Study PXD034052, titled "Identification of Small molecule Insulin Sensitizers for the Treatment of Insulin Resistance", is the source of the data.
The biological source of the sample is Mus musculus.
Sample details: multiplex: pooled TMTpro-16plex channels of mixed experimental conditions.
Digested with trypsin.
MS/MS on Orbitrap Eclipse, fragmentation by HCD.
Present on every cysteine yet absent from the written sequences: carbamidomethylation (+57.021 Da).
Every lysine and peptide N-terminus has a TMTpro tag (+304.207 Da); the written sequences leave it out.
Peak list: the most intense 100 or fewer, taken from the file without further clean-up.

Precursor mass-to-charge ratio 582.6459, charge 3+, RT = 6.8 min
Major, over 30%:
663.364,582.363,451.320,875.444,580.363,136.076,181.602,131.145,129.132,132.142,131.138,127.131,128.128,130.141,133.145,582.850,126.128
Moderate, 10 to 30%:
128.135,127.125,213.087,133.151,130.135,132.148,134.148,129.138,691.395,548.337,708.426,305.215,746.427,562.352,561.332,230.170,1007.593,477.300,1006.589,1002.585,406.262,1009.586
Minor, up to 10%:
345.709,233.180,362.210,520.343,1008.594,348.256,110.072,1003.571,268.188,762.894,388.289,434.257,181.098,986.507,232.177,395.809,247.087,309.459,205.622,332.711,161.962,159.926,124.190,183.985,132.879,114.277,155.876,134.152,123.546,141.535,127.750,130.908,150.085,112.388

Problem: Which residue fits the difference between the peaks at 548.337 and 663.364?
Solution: The separation is 115.027, consistent with aspartate (D) at residue mass 115.027.

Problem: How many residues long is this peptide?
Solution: The peptide has 10 residues.

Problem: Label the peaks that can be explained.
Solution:
451.32  y1+
580.36  y2+
708.43  y3+
986.51  y5+
406.26  b1+
477.30  b2+
548.34  b3+
663.36  b4+
875.44  b6+
562.35  y2-H2O+
691.40  y3-NH3+
345.71  y3-H2O++
520.34  a3+
213.09  int. DP
136.08  immonium Y
305.22  tag ion
126.13  tag reporter
127.13  tag reporter
127.13  tag reporter
128.13  tag reporter
128.14  tag reporter
129.13  tag reporter
129.14  tag reporter
130.14  tag reporter
130.14  tag reporter
131.14  tag reporter
131.15  tag reporter
132.14  tag reporter
132.15  tag reporter
133.15  tag reporter
133.15  tag reporter
134.15  tag reporter
134.15  tag reporter

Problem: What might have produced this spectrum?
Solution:
1. TAADPDYQEK: firm, 99%

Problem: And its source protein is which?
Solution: Polyadenylate-binding protein-interacting protein 1 (Paip1, Q8VE62), residues 334 to 343.

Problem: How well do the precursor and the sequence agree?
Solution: Theoretical m/z = 582.6449, thus error = +1.7 ppm.

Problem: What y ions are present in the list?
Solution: y1, y2, y3 and y5.